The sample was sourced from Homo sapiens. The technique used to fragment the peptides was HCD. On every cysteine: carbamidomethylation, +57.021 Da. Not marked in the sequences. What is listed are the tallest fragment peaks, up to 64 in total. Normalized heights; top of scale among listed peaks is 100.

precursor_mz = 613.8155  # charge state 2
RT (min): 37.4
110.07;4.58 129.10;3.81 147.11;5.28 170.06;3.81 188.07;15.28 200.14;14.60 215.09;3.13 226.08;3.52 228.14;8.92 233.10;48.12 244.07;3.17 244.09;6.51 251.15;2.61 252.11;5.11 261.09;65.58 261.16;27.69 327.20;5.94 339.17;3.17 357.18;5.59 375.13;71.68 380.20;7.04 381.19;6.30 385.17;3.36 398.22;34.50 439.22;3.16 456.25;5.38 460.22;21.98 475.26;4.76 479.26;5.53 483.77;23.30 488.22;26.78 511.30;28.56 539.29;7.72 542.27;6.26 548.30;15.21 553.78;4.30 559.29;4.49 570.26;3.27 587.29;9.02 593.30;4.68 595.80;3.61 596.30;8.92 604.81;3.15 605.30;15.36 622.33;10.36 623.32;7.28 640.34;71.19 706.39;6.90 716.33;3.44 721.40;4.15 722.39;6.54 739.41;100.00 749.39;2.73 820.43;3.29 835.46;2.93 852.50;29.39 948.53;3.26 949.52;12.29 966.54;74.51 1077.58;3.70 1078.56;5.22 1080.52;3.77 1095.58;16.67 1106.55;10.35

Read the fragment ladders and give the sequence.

With a charge of 2+, the precursor at m/z 613.8155 amounts to 1225.616 Da as a neutral molecule.

Beginning at water plus a proton (19.018), read the y ions from the C-terminus:
y1 147.11: +128.09 = K
y2 261.16: +114.05 = N
y3 398.22: +137.06 = H
y4 511.30: +113.08 = L/I
y5 640.34: +129.04 = E
y6 739.41: +99.07 = V
y7 852.50: +113.09 = L/I
y8 966.54: +114.04 = N
y9 1095.58: +129.04 = E
From the last y ion up to MH+: 131.04 = M

b series, N-terminal end first, starting from the mass of a proton (1.007):
b2 261.09: +260.08 = a gap consistent with E + M
b3 375.13: +114.04 = N
b4 488.22: +113.09 = L/I
b5 587.29: +99.07 = V
b6 716.33: +129.04 = E
b? 1080.52: +364.19 = residues not identified by this step
Delta mass, final b ion to full peptide (MH+ minus water): 128.09 = K

MENLVELHNK is the matched peptide, and its calculated mass is 1225.613 Da. The mass differences alone cannot distinguish L from I.

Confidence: 0.99
Peak labels: immonium H at 110.07, y1-H2O at 129.10, y1 at 147.11, int NL-CO at 200.14, int EN-H2O at 226.08, int NL at 228.14, a2 at 233.10, int EN at 244.09, int LH at 251.15, int HN at 252.11, b2 at 261.09, y2 at 261.16, int NLV at 327.20, int ENL-H2O at 339.17, int ENL at 357.18, b3 at 375.13, int ELH at 380.20, y3-NH3 at 381.19, y3 at 398.22, int ENLV at 456.25, a4 at 460.22, y8-NH3 2+ at 475.26, int VELH at 479.26, y8 2+ at 483.77, b4 at 488.22, y4 at 511.30, y9-H2O 2+ at 539.29, y9 2+ at 548.30, a5 at 559.29, b5-NH3 at 570.26, b5 at 587.29, precursor-H2O 2+ at 604.81, precursor-NH3 2+ at 605.30, y5-H2O at 622.33, y5-NH3 at 623.32, y5 at 640.34, b6 at 716.33, y6-H2O at 721.40, y6-NH3 at 722.39, y6 at 739.41, y7 at 852.50, y8-H2O at 948.53, y8-NH3 at 949.52, y8 at 966.54, y9-H2O at 1077.58, y9-NH3 at 1078.56, b9 at 1080.52, y9 at 1095.58